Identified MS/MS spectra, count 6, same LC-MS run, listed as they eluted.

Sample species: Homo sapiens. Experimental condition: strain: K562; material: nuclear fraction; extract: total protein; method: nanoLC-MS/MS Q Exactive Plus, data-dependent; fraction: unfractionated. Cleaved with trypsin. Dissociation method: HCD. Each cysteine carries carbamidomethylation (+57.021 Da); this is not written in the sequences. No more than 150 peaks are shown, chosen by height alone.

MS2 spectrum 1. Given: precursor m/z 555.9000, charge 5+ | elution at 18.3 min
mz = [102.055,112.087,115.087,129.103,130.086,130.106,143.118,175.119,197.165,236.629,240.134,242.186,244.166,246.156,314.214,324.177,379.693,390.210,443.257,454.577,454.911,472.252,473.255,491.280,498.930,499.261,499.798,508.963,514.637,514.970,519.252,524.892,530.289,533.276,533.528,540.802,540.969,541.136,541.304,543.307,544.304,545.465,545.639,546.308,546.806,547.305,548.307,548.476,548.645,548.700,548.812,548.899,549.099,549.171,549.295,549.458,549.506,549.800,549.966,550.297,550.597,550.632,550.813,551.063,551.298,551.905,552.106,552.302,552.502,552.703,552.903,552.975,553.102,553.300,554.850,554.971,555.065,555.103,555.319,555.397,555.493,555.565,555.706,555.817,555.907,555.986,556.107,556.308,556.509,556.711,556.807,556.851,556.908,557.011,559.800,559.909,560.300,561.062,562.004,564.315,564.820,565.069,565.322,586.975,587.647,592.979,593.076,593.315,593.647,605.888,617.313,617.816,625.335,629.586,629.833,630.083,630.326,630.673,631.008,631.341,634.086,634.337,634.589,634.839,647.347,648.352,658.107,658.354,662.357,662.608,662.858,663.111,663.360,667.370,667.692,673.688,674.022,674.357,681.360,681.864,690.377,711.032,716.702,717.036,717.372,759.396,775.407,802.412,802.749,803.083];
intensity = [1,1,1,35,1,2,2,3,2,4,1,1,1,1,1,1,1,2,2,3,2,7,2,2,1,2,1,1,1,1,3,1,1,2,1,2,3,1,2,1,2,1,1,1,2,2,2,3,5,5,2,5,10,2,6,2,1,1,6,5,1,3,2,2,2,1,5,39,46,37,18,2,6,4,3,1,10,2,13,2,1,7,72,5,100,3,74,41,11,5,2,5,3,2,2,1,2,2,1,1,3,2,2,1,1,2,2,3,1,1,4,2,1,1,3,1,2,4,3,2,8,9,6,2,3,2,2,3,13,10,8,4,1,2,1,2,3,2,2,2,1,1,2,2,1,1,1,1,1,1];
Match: KLKEKEELETGKKDQSKQKESQR as its M+1 isotope
Chance of being right: 90%
Chemical formula: C116H204N36O42
Matched intensity: 65%
Organism: Homo sapiens
Neutral mass: 2774.464 Da (M+1 peak)
Identified fragments:
Imm-E	102.055
Imm-R-NH3	112.087
y1	175.119
b2	242.186
b5++	314.214
y5++	324.177
y6-NH3++	379.693
y3	390.210
b7++	443.257
y11+++	454.577
y11+++ isotope	454.911
internal QSKQ	472.252
internal QSKQ isotope	473.255
b8-NH3++	491.280
b8++	499.798
b13+++	514.637
b13+++ isotope	514.970
y4	519.252
y14+++	549.966
y14+++ isotope	550.297
y14+++ 2nd isotope	550.632
p-H2O^5	552.106
p-NH3^5	552.302
p-NH3^5 isotope	552.502
p-NH3^5 2nd isotope	552.703
p-NH3^5 3rd isotope	552.903
b14+++	552.975
p^5	555.706
p^5 isotope	555.907
p^5 2nd isotope	556.107
p^5 3rd isotope	556.308
y9++	559.800
y9++ isotope	560.300
b9++	564.315
b9++ isotope	564.820
b9++ 2nd isotope	565.322
y15+++	592.979
y15+++ isotope	593.315
y15+++ 2nd isotope	593.647
y10++	617.313
y10++ isotope	617.816
y5-NH3	630.326
y16+++	630.673
y16+++ isotope	631.008
y16+++ 2nd isotope	631.341
y5	647.347
y5 isotope	648.352
b17+++	667.370
y17+++	673.688
y17+++ isotope	674.022
y17+++ 2nd isotope	674.357
y11++	681.360
y11++ isotope	681.864
y18+++	716.702
y18+++ isotope	717.036
y18+++ 2nd isotope	717.372
y19+++	759.396
y6	775.407
y20+++	802.412
y20+++ isotope	802.749
y20+++ 2nd isotope	803.083

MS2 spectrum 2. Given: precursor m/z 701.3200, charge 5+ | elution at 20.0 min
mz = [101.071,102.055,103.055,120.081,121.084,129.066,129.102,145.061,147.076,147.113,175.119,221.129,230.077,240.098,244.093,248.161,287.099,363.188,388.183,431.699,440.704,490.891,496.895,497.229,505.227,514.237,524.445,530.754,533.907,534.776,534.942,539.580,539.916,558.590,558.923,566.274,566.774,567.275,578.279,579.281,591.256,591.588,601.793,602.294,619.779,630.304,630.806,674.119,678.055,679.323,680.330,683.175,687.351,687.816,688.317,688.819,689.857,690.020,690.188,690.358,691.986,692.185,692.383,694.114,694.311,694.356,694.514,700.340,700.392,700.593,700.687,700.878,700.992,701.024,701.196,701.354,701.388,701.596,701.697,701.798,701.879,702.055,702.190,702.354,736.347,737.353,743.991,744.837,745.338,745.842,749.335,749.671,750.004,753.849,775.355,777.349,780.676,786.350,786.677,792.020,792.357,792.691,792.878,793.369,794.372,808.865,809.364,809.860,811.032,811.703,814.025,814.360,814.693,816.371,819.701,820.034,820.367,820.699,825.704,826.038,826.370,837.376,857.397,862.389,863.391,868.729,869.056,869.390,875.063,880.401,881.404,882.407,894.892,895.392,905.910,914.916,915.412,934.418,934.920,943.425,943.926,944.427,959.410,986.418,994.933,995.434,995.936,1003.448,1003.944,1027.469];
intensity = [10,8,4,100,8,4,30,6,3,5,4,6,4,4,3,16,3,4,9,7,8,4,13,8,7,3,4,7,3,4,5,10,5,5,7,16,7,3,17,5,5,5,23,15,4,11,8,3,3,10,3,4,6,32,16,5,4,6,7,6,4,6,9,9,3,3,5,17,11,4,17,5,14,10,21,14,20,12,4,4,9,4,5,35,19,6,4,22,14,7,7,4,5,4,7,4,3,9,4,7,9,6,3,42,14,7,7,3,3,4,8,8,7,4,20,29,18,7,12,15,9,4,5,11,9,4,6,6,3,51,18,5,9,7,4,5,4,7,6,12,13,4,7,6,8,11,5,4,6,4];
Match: SSSKDSRPSQAAGDNQGDEAKEQTFSGGTSQDTK as its M+1 isotope
Chance of being right: 90%
Chemical formula: C138H221N45O62
Matched intensity: 64%
Organism: Homo sapiens
Neutral mass: 3501.564 Da (M+1 peak)
Identified fragments:
Imm-Q	101.071
Imm-E	102.055
Imm-F	120.081
Imm-F isotope	121.084
internal AG	129.066
y1-H2O	129.102
internal SG	145.061
a2	147.076
y1	147.113
internal DN	230.077
b3-H2O	244.093
y2	248.161
internal GDN	287.099
y3	363.188
y8-H2O++	388.183
y9-H2O++	431.699
y9++	440.704
b15+++	496.895
b15+++ isotope	497.229
b5	505.227
y10++	514.237
b10++	530.754
b16+++	539.580
b16+++ isotope	539.916
b17+++	558.590
b17+++ isotope	558.923
b11++	566.274
b11++ isotope	566.774
b11++ 2nd isotope	567.275
y5	578.279
y5 isotope	579.281
b12++	601.793
b12++ isotope	602.294
b13++	630.304
b13++ isotope	630.806
y6	679.323
y6 isotope	680.330
b14++	687.816
b14++ isotope	688.317
b14++ 2nd isotope	688.819
y7	736.347
y7 isotope	737.353
b15++	744.837
b15++ isotope	745.338
b15++ 2nd isotope	745.842
b22+++	749.335
b22+++ isotope	749.671
b22+++ 2nd isotope	750.004
y8-H2O	775.355
b23+++	792.020
b23+++ isotope	792.357
b23+++ 2nd isotope	792.691
y15++	792.878
y8	793.369
y8 isotope	794.372
b16++	808.865
b16++ isotope	809.364
b16++ 2nd isotope	809.860
b24+++	825.704
b24+++ isotope	826.038
b24+++ 2nd isotope	826.370
b17++	837.376
y16++	857.397
y9-H2O	862.389
y9-H2O isotope	863.391
y9	880.401
y9 isotope	881.404
y9 2nd isotope	882.407
b18++	894.892
b18++ isotope	895.392
y17-H2O++	905.910
y17++	914.916
y17++ isotope	915.412
y18-H2O++	934.418
y18-H2O++ isotope	934.920
y18++	943.425
y18++ isotope	943.926
y18++ 2nd isotope	944.427
b19++	959.410
b20-NH3++	986.418
b20++	994.933
b20++ isotope	995.434
b20++ 2nd isotope	995.936
y10	1027.469

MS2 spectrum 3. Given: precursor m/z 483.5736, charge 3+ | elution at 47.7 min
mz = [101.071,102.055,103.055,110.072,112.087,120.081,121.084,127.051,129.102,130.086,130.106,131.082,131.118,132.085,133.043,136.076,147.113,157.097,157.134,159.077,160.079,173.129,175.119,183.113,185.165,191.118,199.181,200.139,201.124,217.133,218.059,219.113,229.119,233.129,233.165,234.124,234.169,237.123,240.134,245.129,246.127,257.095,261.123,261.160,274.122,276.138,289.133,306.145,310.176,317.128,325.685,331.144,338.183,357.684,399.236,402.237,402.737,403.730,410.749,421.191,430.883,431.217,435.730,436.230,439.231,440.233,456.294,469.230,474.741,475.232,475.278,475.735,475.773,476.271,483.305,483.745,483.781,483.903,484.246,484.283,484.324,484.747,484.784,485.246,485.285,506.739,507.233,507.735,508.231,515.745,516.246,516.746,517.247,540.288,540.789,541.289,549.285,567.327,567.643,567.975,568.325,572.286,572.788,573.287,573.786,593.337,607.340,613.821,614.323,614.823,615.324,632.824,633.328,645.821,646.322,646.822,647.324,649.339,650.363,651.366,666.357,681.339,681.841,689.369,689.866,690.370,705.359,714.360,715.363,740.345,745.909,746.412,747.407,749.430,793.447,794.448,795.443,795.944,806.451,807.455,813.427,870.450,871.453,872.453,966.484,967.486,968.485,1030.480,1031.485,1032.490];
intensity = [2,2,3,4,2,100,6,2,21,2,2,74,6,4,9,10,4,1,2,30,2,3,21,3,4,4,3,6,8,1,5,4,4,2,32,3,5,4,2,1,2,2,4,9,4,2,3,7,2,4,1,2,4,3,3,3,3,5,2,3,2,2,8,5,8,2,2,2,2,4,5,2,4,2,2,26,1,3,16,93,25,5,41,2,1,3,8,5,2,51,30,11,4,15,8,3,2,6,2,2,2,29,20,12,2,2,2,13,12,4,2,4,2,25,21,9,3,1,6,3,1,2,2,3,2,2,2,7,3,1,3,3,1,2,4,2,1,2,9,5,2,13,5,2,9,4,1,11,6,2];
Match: SAFLCGVM[+15.9949]KTYR
Chance of being right: 99%
Chemical formula: C63H101N17O18S2
Matched intensity: 72%
Neutral mass: 1447.699 Da
Identified fragments:
Imm-R-NH3	112.087
Imm-F	120.081
Imm-F isotope	121.084
internal GV-CO	129.102
internal GV-CO isotope	130.106
a2	131.082
a2 isotope	132.085
Imm-C(cam)	133.043
Imm-Y	136.076
internal GV	157.097
b2	159.077
b2 isotope	160.079
y1	175.119
internal AF-CO	191.118
internal CG	218.059
internal AF	219.113
internal FL-CO	233.165
internal FL-CO isotope	234.169
internal LC-CO	246.127
internal FL	261.160
internal LC	274.122
internal M[+15.9949]K	276.138
b3	306.145
internal CGV	317.128
y5-CH4SO++	325.685
internal LCG	331.144
y2	338.183
y5++	357.684
y7-CH4SO++	403.730
internal FLC	421.191
y10+++	430.883
y10+++ isotope	431.217
y7++	435.730
y7++ isotope	436.230
y3	439.231
y3 isotope	440.233
y8-CH4SO++	483.745
y8-CH4SO++ isotope	484.246
y8-CH4SO++ 2nd isotope	484.747
y8-CH4SO++ 3rd isotope	485.246
y8-H2O++	506.739
y8-NH3++	507.233
y8-NH3++ isotope	507.735
y8++	515.745
y8++ isotope	516.246
y8++ 2nd isotope	516.746
y8++ 3rd isotope	517.247
y9-CH4SO++	540.288
y9-CH4SO++ isotope	540.789
y9-CH4SO++ 2nd isotope	541.289
y4	567.327
y9++	572.286
y9++ isotope	572.788
y9++ 2nd isotope	573.287
y9++ 3rd isotope	573.786
y10-CH4SO++	613.821
y10-CH4SO++ isotope	614.323
y10-CH4SO++ 2nd isotope	614.823
y10-CH4SO++ 3rd isotope	615.324
y10++	645.821
y10++ isotope	646.322
y10++ 2nd isotope	646.822
y10++ 3rd isotope	647.324
y11-CH4SO++	649.339
y5-CH4SO	650.363
y5-CH4SO isotope	651.366
y11++	681.339
y11++ isotope	681.841
y5	714.360
y5 isotope	715.363
y6-CH4SO	749.430
y7-CH4SO	806.451
y7-CH4SO isotope	807.455
y6	813.427
y7	870.450
y7 isotope	871.453
y7 2nd isotope	872.453
y8-CH4SO	966.484
y8-CH4SO isotope	967.486
y8-CH4SO 2nd isotope	968.485
y8	1030.480
y8 isotope	1031.485
y8 2nd isotope	1032.490

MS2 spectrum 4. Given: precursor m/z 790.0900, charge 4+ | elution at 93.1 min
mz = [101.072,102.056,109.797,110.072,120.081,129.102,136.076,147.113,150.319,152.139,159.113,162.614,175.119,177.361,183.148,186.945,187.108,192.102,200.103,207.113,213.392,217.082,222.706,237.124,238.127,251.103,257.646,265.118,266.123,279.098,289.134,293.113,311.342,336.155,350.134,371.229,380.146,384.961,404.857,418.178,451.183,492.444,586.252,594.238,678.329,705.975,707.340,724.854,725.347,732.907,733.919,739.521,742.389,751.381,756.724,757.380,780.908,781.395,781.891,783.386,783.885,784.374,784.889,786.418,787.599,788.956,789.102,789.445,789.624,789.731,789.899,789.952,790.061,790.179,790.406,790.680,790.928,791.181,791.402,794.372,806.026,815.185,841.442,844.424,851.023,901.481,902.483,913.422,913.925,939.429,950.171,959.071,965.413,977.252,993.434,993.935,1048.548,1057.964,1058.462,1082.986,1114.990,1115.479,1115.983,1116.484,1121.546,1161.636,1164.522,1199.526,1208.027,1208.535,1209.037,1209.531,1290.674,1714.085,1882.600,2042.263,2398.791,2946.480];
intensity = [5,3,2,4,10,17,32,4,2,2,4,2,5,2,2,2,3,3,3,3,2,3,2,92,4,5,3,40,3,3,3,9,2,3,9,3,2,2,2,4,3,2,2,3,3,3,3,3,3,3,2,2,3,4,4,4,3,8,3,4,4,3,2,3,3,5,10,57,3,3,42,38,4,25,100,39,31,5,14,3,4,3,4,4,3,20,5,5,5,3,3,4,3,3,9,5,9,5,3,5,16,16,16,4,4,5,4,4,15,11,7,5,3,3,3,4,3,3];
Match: TYADYESVNECMEGVCKM[+15.9949]YEEHLKR
Chance of being right: 99%
Chemical formula: C132H201N35O47S4
Matched intensity: 35%
Organism: Homo sapiens
Neutral mass: 3156.331 Da
Identified fragments:
Imm-E	102.056
Imm-H	110.072
Imm-Y	136.076
internal SV-CO	159.113
y1	175.119
internal SV	187.108
internal ES	217.082
a2	237.124
a2 isotope	238.127
internal DY-CO	251.103
b2	265.118
b2 isotope	266.123
internal DY	279.098
internal CK	289.134
internal YE	293.113
b3	336.155
internal YAD	350.134
internal YES	380.146
b4	451.183
y12-CH4SO++	751.381
y12++	783.386
y12++ isotope	783.885
y14++	913.422
y14++ isotope	913.925
y15++	993.434
y15++ isotope	993.935
y16++	1057.964
y16++ isotope	1058.462
y17-CH4SO++	1082.986
y17++	1114.990
y8	1121.546
y18++	1164.522
y19-NH3++	1199.526
y19++	1208.027
y19++ isotope	1208.535
y19++ 2nd isotope	1209.037
y19++ 3rd isotope	1209.531

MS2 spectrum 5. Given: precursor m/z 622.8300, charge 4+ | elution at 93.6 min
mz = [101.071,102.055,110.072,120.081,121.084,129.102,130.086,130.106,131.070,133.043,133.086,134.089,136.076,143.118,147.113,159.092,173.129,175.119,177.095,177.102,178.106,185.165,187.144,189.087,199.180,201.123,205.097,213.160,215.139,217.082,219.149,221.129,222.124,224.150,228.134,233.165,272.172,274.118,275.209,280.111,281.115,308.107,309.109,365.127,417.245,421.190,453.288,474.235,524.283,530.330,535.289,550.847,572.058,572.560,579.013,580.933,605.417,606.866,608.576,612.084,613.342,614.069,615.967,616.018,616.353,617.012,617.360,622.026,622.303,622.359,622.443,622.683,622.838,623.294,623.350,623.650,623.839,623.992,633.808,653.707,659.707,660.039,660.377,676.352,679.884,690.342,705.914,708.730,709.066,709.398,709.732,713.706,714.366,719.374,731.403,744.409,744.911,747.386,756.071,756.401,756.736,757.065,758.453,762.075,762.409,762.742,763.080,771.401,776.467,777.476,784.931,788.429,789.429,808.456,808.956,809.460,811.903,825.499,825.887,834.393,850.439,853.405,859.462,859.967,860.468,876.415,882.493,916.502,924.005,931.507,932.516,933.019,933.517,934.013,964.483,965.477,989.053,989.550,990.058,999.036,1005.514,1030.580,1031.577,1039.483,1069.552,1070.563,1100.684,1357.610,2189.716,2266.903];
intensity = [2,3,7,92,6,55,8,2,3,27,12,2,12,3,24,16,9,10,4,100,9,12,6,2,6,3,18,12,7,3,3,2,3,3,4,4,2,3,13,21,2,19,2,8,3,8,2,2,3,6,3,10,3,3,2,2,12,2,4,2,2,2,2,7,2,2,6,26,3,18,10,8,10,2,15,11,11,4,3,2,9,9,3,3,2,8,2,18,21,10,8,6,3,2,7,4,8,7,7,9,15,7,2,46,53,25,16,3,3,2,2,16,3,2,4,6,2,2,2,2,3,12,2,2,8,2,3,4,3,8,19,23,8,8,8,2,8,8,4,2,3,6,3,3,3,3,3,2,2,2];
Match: GFCFITFKEEEPVKKIMEKK
Chance of being right: 99%
Chemical formula: C115H182N26O31S2
Matched intensity: 59%
Organism: Homo sapiens
Neutral mass: 2487.291 Da
Identified fragments:
Imm-E	102.055
Imm-F	120.081
Imm-F isotope	121.084
y1-H2O	129.102
y1-NH3	130.086
y1-H2O isotope	130.106
Imm-C(cam)	133.043
y1	147.113
a2	177.102
a2 isotope	178.106
internal IT-CO	187.144
b2	205.097
internal IT	215.139
y2	275.209
internal FC-CO	280.111
internal FC-CO isotope	281.115
internal FC	308.107
internal FC isotope	309.109
b3	365.127
internal CFI	421.190
y4	535.289
y9++	550.847
y19++++	608.576
y16+++	659.707
y16+++ isotope	660.039
y16+++ 2nd isotope	660.377
y11++	679.884
y17+++	708.730
y17+++ isotope	709.066
y17+++ 2nd isotope	709.398
y17+++ 3rd isotope	709.732
y12++	744.409
y6-H2O	758.453
y18+++	762.075
y18+++ isotope	762.409
y18+++ 2nd isotope	762.742
y18+++ 3rd isotope	763.080
y6	776.467
y6 isotope	777.476
y13++	808.456
y13++ isotope	808.956
y13++ 2nd isotope	809.460
y15-NH3++	924.005
y15++	932.516
y15++ isotope	933.019
y15++ 2nd isotope	933.517
y15++ 3rd isotope	934.013
y16++	989.053
y16++ isotope	989.550
y16++ 2nd isotope	990.058
y9	1100.684

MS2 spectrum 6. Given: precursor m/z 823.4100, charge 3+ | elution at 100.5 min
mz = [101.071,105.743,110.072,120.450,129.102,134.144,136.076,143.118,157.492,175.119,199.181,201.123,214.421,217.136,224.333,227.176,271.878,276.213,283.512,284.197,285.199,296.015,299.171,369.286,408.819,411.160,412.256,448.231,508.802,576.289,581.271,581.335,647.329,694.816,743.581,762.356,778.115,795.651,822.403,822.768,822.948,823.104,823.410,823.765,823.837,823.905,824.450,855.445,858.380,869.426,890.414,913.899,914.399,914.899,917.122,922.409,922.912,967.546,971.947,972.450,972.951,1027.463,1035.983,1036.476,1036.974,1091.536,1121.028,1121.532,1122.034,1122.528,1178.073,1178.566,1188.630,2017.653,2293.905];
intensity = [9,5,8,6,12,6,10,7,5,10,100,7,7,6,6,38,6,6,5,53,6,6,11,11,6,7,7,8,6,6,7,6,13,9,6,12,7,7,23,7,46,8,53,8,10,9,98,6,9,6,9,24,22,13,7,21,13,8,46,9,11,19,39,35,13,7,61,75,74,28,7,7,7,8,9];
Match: ILGLQVQQAEHCSIQDAQAAMR as its M+1 isotope
Chance of being right: 90%
Chemical formula: C102H171N33O34S2
Matched intensity: 62%
Organism: Homo sapiens
Neutral mass: 2467.208 Da (M+1 peak)
Identified fragments:
Imm-Q	101.071
Imm-H	110.072
y1	175.119
a2	199.181
internal SI	201.123
b2	227.176
b3	284.197
b3 isotope	285.199
internal GLQ	299.171
internal LGLQ	412.256
y4	448.231
y5	576.289
y6	647.329
y7	762.356
y15++	858.380
y8	890.414
y16-NH3++	913.899
y16-NH3++ isotope	914.399
y16-NH3++ 2nd isotope	914.899
y16++	922.409
y16++ isotope	922.912
y17++	971.947
y17++ isotope	972.450
y17++ 2nd isotope	972.951
y18-NH3++	1027.463
y18++	1035.983
y18++ isotope	1036.476
y18++ 2nd isotope	1036.974
y20++	1121.028
y20++ isotope	1121.532
y20++ 2nd isotope	1122.034
y20++ 3rd isotope	1122.528